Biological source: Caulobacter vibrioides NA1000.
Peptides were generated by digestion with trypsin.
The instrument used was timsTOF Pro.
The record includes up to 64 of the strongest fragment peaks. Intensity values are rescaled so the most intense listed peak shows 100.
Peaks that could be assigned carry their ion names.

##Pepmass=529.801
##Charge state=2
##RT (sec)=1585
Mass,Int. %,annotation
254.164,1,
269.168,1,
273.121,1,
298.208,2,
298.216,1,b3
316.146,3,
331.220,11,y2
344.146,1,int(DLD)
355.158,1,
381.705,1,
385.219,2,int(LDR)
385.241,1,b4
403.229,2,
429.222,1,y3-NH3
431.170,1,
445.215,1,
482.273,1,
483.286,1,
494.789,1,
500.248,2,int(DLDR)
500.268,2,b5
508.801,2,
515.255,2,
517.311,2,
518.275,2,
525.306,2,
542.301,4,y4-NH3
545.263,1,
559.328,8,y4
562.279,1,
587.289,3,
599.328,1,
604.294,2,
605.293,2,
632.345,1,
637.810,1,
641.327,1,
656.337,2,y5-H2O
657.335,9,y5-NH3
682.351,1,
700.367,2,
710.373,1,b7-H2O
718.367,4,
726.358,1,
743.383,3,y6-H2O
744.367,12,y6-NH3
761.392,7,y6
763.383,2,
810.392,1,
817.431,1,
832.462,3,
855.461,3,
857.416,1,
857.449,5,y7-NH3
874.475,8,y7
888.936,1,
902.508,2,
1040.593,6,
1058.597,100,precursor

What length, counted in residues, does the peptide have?
The peptide is 9 residues long.

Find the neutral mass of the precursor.
1057.587 Da, from (m/z − 1.00728) × 2.

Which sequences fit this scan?
ALISDLDRR, confident, 99%